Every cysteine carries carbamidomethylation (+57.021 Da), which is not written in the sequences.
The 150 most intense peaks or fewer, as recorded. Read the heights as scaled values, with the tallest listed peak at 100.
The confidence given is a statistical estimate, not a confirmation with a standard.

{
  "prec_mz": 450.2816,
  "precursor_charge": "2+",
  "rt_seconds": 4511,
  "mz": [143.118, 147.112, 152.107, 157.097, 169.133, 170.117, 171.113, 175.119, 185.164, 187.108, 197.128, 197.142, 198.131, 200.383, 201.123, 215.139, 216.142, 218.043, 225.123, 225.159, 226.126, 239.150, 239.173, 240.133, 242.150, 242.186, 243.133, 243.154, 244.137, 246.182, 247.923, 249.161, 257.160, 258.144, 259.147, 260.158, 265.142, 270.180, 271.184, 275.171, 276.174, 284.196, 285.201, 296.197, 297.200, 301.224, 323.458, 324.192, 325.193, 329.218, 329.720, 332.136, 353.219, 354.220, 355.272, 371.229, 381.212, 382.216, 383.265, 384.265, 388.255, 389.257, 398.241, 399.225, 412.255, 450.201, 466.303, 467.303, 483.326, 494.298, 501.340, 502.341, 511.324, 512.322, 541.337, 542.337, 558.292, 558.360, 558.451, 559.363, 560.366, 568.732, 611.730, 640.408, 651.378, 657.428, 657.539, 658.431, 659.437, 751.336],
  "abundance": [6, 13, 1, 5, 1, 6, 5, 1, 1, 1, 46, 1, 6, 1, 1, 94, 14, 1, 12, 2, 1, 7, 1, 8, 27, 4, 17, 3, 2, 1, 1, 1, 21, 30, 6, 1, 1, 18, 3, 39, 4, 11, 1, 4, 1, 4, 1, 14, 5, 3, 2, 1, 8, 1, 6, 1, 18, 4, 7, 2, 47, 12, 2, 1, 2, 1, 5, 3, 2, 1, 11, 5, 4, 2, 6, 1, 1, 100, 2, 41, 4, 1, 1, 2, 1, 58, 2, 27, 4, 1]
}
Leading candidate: EIVGIIQK - near certain, 99%
Modified residues: none
Formula: C41H74N10O12
Monoisotopic mass: 898.5488 Da
Error: -0.1 ppm
Intensity explained: 83%
Bond coverage: 6 of 7
Protein match: Uncharacterized protein (B9G79_09460, A0A1Z3N8I8)
Location: 78-85
Assigned peaks: 143.118: internal-GI-CO; 147.112: y1; 157.097: internal-VG; 171.113: internal-GI; 215.139: a2; 216.142: a2 iso1; 225.123: b2-H2O; 226.126: b2-H2O iso1; 242.150: internal-IQ; 243.133: b2; 243.154: internal-IQ iso1; 244.137: b2 iso1; 257.160: y2-H2O; 258.144: y2-NH3; 259.147: y2-NH3 iso1; 270.180: internal-IVG; 271.184: internal-IVG iso1; 275.171: y2; 276.174: y2 iso1; 284.196: internal-GII; 285.201: internal-GII iso1; 324.192: b3-H2O; 325.193: b3-H2O iso1; 329.218: y6++; 329.720: y6++ iso1; 371.229: y3-NH3; 381.212: b4-H2O; 382.216: b4-H2O iso1; 383.265: internal-IVGI; 384.265: internal-IVGI iso1; 388.255: y3; 389.257: y3 iso1; 399.225: b4; 412.255: internal-GIIQ; 483.326: y4-H2O; 494.298: b5-H2O; 501.340: y4; 502.341: y4 iso1; 541.337: y5-NH3; 542.337: y5-NH3 iso1; 558.360: y5; 559.363: y5 iso1; 560.366: y5 iso2; 640.408: y6-NH3; 657.428: y6; 658.431: y6 iso1; 659.437: y6 iso2

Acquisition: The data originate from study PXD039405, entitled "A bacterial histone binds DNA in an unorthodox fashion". Experimental condition: organism: Bdellovibrio bacteriovorus; material: cells; extract: whole cell extract; method: Q Exactive, HCD, 120 min gradient. The protease here was trypsin. Fragment ions were generated by HCD.